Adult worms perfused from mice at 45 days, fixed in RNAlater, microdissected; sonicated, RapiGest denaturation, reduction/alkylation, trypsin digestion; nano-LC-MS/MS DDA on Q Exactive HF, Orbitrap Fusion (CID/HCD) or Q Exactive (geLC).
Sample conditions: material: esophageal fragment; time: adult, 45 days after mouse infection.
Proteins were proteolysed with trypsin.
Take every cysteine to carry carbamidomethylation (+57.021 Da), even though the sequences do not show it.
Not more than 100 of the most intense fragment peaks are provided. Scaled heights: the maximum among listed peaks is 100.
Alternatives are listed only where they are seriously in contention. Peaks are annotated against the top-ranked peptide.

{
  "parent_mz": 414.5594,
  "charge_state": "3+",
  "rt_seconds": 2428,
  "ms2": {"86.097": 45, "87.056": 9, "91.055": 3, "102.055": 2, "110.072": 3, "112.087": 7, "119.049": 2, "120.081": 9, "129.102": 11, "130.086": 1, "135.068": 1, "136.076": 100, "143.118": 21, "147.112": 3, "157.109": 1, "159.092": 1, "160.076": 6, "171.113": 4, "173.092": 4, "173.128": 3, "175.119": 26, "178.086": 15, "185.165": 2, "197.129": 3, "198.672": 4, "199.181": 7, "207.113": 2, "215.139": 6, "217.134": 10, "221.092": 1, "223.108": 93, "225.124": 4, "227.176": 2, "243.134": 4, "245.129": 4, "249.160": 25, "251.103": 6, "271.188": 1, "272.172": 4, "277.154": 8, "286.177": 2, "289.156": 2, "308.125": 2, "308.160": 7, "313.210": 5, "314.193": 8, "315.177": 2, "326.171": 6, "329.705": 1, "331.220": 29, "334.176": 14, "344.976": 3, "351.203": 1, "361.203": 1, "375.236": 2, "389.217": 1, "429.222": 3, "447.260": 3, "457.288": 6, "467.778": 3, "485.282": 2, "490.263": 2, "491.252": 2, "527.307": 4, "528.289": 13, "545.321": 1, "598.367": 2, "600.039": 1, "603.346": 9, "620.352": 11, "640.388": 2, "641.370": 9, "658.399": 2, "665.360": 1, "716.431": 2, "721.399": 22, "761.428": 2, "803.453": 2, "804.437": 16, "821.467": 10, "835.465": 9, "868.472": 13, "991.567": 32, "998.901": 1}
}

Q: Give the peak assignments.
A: imm(L/I) at 86.097, imm(R-NH3) at 112.087, imm(Y) at 136.076, internal-GI-CO at 143.118, y(1)-H2O at 157.109, internal-GI at 171.113, y(1) at 175.119, internal-YG at 221.092, a(2) at 223.108, b(2) at 251.103, b(3) at 308.125, y(2)-H2O at 313.210, y(2)-NH3 at 314.193, y(5)++ at 329.705, y(2) at 331.220, internal-YGI at 334.176, y(3)-NH3 at 429.222, internal-GIYI at 447.260, y(7)++ at 467.778, internal-YIVD at 491.252, y(4)-H2O at 527.307, y(4)-NH3 at 528.289, y(4) at 545.321, y(5)-H2O at 640.388, y(5)-NH3 at 641.370, y(5) at 658.399, y(6)-H2O at 803.453, y(6)-NH3 at 804.437, y(6) at 821.467, y(8) at 991.567

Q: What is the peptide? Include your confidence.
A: SYGIYIVDRR
Assignment confidence: very high
Another precursor seems to contribute: YLPFTYGKPR (3+, m/z 414.56): y(2) at 272.172, b(2) at 277.154, y(4) at 457.288, y(5) at 620.352, y(6) at 721.399, y(7) at 868.472